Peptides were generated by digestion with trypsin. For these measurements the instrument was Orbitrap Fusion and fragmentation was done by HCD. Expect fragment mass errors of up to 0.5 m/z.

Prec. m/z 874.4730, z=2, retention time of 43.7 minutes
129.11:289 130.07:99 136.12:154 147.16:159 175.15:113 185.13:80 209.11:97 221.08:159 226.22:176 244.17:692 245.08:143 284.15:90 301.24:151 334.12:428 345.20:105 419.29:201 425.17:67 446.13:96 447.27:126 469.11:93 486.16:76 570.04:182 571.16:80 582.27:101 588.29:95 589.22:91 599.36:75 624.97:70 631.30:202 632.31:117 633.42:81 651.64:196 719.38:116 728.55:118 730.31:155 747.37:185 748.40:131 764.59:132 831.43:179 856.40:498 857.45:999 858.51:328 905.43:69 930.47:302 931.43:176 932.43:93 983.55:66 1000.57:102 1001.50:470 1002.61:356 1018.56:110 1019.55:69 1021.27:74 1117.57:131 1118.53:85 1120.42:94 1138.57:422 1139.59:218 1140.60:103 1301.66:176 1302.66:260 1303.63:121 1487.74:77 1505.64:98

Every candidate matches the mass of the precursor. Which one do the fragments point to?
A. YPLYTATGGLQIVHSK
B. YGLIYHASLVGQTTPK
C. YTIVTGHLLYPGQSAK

Select B (YGLIYHASLVGQTTPK).

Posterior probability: 0.99
Ion assignments:
mz,ion
147.16,y1
244.17,y2
345.20,y3
446.13,y4
631.30,y6
730.31,y7
930.47,y9
1001.50,y10
1138.57,y11
570.04,y11^2
1301.66,y12
764.59,y14^2
221.08,b2
334.12,b3
447.27,b4
747.37,b6
905.43,b8
1018.56,b9
1117.57,b10
1302.66,b12
129.11,y1-H2O
226.22,y2-H2O
983.55,y10-H2O
1000.57,b9-H2O
1487.74,b14-NH3
419.29,a4
582.27,a5
719.38,a6
931.43,y9 13C
1002.61,y10 13C
1019.55,b9 13C
1118.53,b10 13C
1139.59,y11 13C
1303.63,b12 13C